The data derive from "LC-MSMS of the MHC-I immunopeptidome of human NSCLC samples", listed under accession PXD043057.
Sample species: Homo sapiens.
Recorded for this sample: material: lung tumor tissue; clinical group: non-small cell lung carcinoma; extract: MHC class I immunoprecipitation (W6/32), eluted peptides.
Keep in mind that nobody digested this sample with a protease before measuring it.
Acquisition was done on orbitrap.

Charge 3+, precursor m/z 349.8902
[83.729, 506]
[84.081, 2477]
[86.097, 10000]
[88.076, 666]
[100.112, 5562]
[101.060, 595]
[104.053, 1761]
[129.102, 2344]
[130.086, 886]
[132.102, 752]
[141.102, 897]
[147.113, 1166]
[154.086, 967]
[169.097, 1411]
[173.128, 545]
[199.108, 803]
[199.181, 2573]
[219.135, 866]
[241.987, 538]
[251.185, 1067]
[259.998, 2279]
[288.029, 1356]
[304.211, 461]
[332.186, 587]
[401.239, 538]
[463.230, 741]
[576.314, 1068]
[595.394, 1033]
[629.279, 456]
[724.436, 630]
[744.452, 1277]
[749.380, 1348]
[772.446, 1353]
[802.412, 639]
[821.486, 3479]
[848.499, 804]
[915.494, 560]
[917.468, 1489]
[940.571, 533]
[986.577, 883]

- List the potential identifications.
  1. LLPEHVLVK (99%)

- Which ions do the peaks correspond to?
  84.08 -> immonium K-NH3; 86.10 -> immonium L/I; 129.10 -> y(1)-H2O; 130.09 -> y(1)-NH3; 147.11 -> y(1); 199.18 -> a(2); 463.23 -> int(PEHV); 576.31 -> int(PEHVL); 595.39 -> y(5); 724.44 -> y(6); 821.49 -> y(7)

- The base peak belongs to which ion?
  m/z 86.097 corresponds to immonium L/I, i.e. the immonium ion of leucine or isoleucine.

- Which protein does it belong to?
  F-box only protein 46 (FBXO46, Q6PJ61), residues 475 to 483.

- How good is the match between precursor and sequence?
  The m/z should be 349.8902 in theory, so the error is 0.0 ppm.

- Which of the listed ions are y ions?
  y1, y5, y6 and y7.